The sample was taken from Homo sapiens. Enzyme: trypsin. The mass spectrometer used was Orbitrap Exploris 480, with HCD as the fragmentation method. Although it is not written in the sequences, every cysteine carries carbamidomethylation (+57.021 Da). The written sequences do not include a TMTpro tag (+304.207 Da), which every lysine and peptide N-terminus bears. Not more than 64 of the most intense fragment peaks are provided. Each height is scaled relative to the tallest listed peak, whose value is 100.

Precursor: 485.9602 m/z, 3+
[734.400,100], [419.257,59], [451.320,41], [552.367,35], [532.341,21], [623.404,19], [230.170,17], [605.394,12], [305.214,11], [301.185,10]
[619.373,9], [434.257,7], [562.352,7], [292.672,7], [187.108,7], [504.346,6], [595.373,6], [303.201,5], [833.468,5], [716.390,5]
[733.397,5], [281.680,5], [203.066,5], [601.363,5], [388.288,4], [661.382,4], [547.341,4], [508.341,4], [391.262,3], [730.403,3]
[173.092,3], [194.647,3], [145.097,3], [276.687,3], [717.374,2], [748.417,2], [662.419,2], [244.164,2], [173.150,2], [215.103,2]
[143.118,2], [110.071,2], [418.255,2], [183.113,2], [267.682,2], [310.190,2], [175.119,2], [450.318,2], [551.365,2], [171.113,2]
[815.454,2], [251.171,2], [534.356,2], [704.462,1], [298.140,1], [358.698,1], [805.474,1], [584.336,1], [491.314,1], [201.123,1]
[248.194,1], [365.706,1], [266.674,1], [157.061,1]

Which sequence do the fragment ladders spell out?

The 3+ precursor ion, m/z 485.9602, has neutral mass 1454.859 Da.

y series from the C-terminal end, starting value H2O + H+ (19.018):
y1 451.320: +432.302 = K(+304.21)
y2 552.367: +101.047 = T
y3 623.404: +71.037 = A
Taking the last y ion from MH+ leaves 832.46 = an open gap

Stepping through the b ions from the N-terminus, beginning from a proton (1.007):
b1 419.257: +418.250 = N with the terminal +304.21
b2 532.341: +113.084 = L/I
b3 619.373: +87.032 = S
b4 734.400: +115.027 = D
b5 833.468: +99.068 = V
Mass difference, last b ion to MH+ minus H2O: 604.39 = an open gap

Result: NLSDVATK, 1454.859 Da (calculated). Telling L from I takes more than these masses.

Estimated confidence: 99%
Matched peaks: 143.12 is internal-VA-CO, 145.10 is internal-AT-CO, 171.11 is internal-VA, 173.09 is internal-AT, 183.11 is internal-LS-H2O, 187.11 is internal-DV-CO, 201.12 is internal-LS, 203.07 is internal-SD, 215.10 is internal-DV, 267.68 is y2-H2O 2+, 276.69 is y2 2+, 303.20 is y3-H2O 2+, 305.21 is whole tag, 391.26 is a1, 419.26 is b1, 451.32 is y1, 504.35 is a2, 532.34 is b2, 534.36 is y2-H2O, 552.37 is y2, 601.36 is b3-H2O, 605.39 is y3-H2O, 619.37 is b3, 623.40 is y3, 704.46 is y4-H2O, 716.39 is b4-H2O, 717.37 is b4-NH3, 734.40 is b4, 805.47 is a5, 815.45 is b5-H2O, 833.47 is b5